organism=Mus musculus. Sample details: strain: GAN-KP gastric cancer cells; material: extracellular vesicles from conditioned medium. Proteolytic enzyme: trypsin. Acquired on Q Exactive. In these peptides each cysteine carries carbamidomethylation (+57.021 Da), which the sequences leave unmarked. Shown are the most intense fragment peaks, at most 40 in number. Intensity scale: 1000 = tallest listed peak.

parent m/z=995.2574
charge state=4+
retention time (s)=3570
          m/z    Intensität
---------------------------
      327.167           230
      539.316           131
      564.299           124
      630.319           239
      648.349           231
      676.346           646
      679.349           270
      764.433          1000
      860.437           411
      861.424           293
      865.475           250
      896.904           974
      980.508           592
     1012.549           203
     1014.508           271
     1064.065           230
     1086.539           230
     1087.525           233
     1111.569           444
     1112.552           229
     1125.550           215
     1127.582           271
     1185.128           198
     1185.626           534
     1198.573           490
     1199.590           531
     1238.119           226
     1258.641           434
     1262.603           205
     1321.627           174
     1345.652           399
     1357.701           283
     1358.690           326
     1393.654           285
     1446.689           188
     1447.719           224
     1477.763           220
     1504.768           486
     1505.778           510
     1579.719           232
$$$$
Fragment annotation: 539.316 y4 | 764.433 y6 | 980.508 y8 | 1111.569 y9 | 1198.573 y10 | 1345.652 y11 | 1446.689 y12 | 676.346 b5 | 860.437 b7 | 1014.508 b9 | 1127.582 b10 | 564.299 b10++ | 1258.641 b11 | 1357.701 b12 | 679.349 b12++ | 1504.768 b13 | 865.475 b15++ | 1064.065 b19++ | 1185.128 b21++ | 648.349 a5 | 327.167 int. PQT | 1185.626 b21++ M+1 | 1505.778 b13 M+1
Ranked matches:
* YRDQIPSPGLMVFPKPQTALEYTFSMSEPQTYKK | high
Modified residues: none
Elemental formula: C182H277N43O53S2
Intensity explained: 63%
Stretches of unproven order: Y1-I5, P6-S7, P8-G9, P14-K15, P16-A19, L20-E21, S27-E28, P29-Q30, T31-K34